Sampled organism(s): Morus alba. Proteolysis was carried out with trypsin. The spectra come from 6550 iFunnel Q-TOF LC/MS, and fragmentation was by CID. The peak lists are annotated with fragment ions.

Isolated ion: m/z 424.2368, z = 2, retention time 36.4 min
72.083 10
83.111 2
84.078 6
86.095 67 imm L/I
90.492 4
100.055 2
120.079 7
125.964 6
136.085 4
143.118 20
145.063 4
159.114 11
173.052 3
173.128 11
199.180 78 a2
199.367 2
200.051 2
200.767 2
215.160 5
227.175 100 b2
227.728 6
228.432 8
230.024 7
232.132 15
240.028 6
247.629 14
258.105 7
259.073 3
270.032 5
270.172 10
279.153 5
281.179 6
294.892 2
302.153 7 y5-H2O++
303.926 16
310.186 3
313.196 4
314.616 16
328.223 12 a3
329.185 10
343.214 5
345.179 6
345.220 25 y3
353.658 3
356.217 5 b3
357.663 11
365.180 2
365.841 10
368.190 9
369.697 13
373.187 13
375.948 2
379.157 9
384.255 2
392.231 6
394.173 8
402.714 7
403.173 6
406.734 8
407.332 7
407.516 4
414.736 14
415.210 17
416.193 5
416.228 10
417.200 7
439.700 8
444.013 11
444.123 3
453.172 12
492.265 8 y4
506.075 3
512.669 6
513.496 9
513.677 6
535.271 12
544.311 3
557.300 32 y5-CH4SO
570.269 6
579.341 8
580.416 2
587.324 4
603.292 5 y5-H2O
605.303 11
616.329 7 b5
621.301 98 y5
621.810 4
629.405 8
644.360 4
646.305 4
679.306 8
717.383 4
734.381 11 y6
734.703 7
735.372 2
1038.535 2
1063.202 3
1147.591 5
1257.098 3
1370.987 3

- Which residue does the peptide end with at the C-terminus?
  Arginine (R).

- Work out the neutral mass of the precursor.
  The expression (m/z − 1.00728) × 2 evaluates to 846.459 Da.

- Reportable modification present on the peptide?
  Yes. Modification entry: oxidation on M4.

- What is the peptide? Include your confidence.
  LLEM[Oxidation]IGR (confidence 0.95)

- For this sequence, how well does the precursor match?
  The calculated m/z is 424.2389, so the error is -5.0 ppm.